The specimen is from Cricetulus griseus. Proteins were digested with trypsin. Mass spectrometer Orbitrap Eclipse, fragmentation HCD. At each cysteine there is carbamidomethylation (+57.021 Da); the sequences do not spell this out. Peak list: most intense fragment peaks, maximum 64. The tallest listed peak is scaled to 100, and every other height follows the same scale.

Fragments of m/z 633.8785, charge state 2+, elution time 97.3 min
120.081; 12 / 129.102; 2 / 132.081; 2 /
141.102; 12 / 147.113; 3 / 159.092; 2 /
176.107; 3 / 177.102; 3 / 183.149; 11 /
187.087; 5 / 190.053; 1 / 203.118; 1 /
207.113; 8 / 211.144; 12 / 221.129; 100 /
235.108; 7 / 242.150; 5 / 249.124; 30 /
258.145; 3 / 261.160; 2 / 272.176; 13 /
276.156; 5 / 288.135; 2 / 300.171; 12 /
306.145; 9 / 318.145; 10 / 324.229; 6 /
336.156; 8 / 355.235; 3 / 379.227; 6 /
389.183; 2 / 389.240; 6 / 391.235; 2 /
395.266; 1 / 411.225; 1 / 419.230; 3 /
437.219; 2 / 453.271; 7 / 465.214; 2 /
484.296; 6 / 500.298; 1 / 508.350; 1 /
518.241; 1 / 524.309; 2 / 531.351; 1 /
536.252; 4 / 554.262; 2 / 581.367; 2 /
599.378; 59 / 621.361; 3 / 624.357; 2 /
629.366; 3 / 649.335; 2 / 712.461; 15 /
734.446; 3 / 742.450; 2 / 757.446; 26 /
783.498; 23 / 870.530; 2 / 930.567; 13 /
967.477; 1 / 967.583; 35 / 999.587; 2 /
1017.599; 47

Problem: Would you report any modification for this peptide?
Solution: No reportable modification.

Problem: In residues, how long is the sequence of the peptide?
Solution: Its length is 11 residues.

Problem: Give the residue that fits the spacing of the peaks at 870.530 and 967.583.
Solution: The residue mass of proline (P) is 97.053, which matches the gap of 97.053.

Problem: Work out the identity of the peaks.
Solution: 147.113 [y1]; 531.351 [y5]; 757.446 [y7]; 379.227 [y7++]; 870.530 [y8]; 967.583 [y9]; 484.296 [y9++]; 300.171 [b2]; 129.102 [y1-H2O]; 272.176 [a2]; 159.092 [W immonium]

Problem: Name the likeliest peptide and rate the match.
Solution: LWPLPEALLSK
ID confidence: 99%
Lower-ranked matches: none close
Further peaks fit a co-eluting peptide: TFSFAIPLIEK, 2+, precursor 633.36. Ions: 249.124 [b2]; 276.156 [y2]; 336.156 [b3]; 389.240 [y3]; 554.262 [b5]; 599.378 [y5]; 712.461 [y6]; 783.498 [y7]; 930.567 [y8]; 1017.599 [y9]